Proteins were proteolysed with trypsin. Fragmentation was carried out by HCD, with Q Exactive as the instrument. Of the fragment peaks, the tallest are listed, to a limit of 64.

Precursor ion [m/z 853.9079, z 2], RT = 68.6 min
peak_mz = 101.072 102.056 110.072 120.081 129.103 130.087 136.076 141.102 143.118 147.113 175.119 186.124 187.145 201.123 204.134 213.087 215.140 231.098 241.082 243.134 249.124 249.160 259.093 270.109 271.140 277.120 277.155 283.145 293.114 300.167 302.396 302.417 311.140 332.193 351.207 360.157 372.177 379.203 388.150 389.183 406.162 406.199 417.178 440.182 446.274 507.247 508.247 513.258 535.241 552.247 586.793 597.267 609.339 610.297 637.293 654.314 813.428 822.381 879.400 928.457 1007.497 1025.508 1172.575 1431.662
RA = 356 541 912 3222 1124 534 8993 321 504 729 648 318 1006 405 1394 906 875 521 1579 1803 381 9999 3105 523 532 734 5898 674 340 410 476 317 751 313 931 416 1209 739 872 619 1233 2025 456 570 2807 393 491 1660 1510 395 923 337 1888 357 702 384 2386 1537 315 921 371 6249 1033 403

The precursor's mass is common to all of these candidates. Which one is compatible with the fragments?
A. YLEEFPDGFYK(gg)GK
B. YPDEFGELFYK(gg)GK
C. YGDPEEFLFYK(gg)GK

Result: A, YLEEFPDGFYK(gg)GK. Matched b and y ions stand at 13 for A, 4 for B and 4 for C.

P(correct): 99%
Peak annotations: a(2)+ at 249.160; immonium Y at 136.076; y(8)+ at 1025.508; b(2)+ at 277.155; immonium F at 120.081; internal EE at 259.093; y(3)+ at 446.274; y(6)+ at 813.428; b(3)+ at 406.199; y(4)+ at 609.339; internal LE at 243.134; y(8)++ at 513.258; internal EE-H2O at 241.082; internal PDGFYK(gg) at 822.381; b(4)+ at 535.241; y(2)+ at 204.134; internal EEF at 406.162; internal LEE at 372.177; y(1)-H2O+ at 129.103; y(9)+ at 1172.575; y(9)++ at 586.793; y(7)+ at 928.457; internal PD at 213.087; internal LE-CO at 215.140; internal EEF-H2O at 388.150; internal FY at 311.140; internal EF at 277.120; y(1)+ at 147.113; internal FY-CO at 283.145; immonium E at 102.056; y(1)-NH3+ at 130.087; internal PDG at 270.109; internal EE-CO at 231.098; internal FPDG at 417.178; internal FPD at 360.157; internal K(gg)G at 300.167; a(4)+ at 507.247; internal EF-CO at 249.124; y(8)-H2O+ at 1007.497; internal GFYK(gg) at 610.297; y(2)-H2O+ at 186.124